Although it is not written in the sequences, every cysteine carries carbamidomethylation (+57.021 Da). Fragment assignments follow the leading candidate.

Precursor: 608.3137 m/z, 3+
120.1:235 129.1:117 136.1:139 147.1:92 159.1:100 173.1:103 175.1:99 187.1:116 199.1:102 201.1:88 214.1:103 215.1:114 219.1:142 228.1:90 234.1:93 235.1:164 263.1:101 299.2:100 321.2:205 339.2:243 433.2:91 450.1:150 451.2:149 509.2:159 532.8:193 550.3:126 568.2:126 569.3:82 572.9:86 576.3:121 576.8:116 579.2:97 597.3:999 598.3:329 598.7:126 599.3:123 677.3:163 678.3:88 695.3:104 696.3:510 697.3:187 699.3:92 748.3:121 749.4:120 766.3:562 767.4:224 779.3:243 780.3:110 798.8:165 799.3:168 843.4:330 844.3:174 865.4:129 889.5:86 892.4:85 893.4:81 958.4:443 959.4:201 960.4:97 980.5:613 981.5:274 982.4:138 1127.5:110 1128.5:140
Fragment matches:
147.1,y1
234.1,y2
321.2,y3
450.1,y4
597.3,y5
299.2,y5^2
696.3,y6
843.4,y7
958.4,y8
1128.5,y10
509.2,b5
695.3,b7
766.3,b8
865.4,b9
980.5,b10
1127.5,b11
129.1,y1-H2O
579.2,y5-H2O
677.3,b7-H2O
748.3,b8-H2O
433.2,y4-NH3 or b9^2
120.1,F immonium
598.3,y5 isotope
678.3,b7-H2O isotope
697.3,y6 isotope
767.4,b8 isotope
844.3,y7 isotope
959.4,y8 isotope
981.5,b10 isotope
Shortlist:
1. VPTPNVSAVDFVFESSK [99%]
Formula: C83H127N19O27
Theoretical neutral mass: 1821.9149 Da
Precursor error: +2.4 ppm
Matched intensity: 62%
Backbone bonds with an ion: 11 of 16
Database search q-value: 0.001
Neutral mass: 1821.919 Da
Stretches of unproven order: V1-N5, V6-S7

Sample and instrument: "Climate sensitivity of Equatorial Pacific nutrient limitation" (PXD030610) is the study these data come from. Sample details: organism: marine plankton community; material: filtered near-surface seawater particles. Proteins were digested with trypsin. Tandem mass spectra were obtained on Orbitrap Fusion. Fragment tolerance: 0.5 m/z.